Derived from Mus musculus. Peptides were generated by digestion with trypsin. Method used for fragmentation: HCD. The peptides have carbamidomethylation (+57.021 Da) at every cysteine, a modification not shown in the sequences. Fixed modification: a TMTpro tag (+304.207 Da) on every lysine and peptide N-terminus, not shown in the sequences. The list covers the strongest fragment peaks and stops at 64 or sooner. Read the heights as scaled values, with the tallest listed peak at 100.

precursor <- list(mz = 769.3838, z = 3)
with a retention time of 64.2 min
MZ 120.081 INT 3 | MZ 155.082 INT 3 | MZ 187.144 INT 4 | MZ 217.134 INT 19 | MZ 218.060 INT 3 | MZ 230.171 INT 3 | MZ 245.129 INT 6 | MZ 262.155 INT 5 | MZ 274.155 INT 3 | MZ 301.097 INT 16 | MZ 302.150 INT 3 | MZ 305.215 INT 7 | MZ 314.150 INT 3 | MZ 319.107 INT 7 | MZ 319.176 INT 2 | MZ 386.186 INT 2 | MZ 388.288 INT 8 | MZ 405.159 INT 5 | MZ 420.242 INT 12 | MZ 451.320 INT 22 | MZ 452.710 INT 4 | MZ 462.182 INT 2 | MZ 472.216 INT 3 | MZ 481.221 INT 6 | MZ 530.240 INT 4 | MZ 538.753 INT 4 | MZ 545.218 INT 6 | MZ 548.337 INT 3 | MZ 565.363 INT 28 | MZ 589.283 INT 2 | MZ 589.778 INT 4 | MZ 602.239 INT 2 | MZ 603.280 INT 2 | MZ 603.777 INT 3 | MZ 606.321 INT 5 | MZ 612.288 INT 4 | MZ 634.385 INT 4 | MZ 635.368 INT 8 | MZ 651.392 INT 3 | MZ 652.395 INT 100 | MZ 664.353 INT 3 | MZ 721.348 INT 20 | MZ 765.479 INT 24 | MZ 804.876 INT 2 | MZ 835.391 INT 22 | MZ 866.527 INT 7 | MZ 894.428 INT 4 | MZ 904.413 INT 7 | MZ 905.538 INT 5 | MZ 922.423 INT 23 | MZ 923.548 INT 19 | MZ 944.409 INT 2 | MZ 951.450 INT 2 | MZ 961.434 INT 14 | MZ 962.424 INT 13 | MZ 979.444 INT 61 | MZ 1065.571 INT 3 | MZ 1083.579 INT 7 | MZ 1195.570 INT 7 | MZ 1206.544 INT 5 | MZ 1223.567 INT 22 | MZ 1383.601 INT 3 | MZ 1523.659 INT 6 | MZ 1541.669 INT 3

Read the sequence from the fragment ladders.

The precursor ion at m/z 769.3838 carries charge 3+, so its neutral mass is 2305.130 Da.

The y ladder begins at 19.018 (water plus a proton) and is read from the C-terminus:
y1 451.320: +432.302 = K(+304.21)
y2 565.363: +114.043 = N
y3 652.395: +87.032 = S
y4 765.479: +113.084 = L/I
y5 866.527: +101.048 = T
y6 923.548: +57.021 = G
y7 1083.579: +160.031 = C(+57.02)
What remains between the final y ion and the whole peptide (MH+)? 1222.56 = a gap (residues unknown)

The b series goes from the N-terminus, and its starting value is a proton (1.007):
b1 420.242: +419.235 = D with the terminal +304.21
b2 606.321: +186.079 = W
b3 721.348: +115.027 = D
b4 835.391: +114.043 = N
b5 922.423: +87.032 = S
b6 979.444: +57.021 = G
b8 1223.567: +244.123 = a gap that may be F + P, or L/I + M (this step gives no order)
b9 1383.601: +160.034 = C(+57.02)
b11 1541.669: +158.068 = a gap that may be A + S, or G + T (this step gives no order)

Putting the steps together: DWDNSG{244.123}CGTLSNK. This is not a full sequence. L stands for leucine or isoleucine, which have the same mass.

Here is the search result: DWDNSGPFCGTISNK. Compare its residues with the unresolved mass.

244.123 Da is PF, whose residues add up to 244.121.
Calculated mass 2305.129 Da; observed 2305.130 Da.

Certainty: 0.99
Peak annotations: 120.081 (imm. F); 155.082 (internal GP); 217.134 (internal PF-28); 218.060 (internal CG); 245.129 (internal PF); 301.097 (internal CGT-18); 302.150 (internal GPF); 305.215 (cleaved tag); 319.107 (internal CGT); 405.159 (internal PFC); 420.242 (b1); 451.320 (y1); 462.182 (internal GPFC); 548.337 (y2-17); 565.363 (y2); 606.321 (b2); 634.385 (y3-18); 635.368 (y3-17); 652.395 (y3); 664.353 (y9^2); 721.348 (b3); 765.479 (y4); 835.391 (b4); 866.527 (y5); 894.428 (a5); 904.413 (b5-18); 905.538 (y6-18); 922.423 (b5); 923.548 (y6); 951.450 (a6); 961.434 (b6-18); 962.424 (b6-17); 979.444 (b6); 1065.571 (y7-18); 1083.579 (y7); 1195.570 (a8); 1206.544 (b8-17); 1223.567 (b8); 1383.601 (b9); 1523.659 (b11-18); 1541.669 (b11)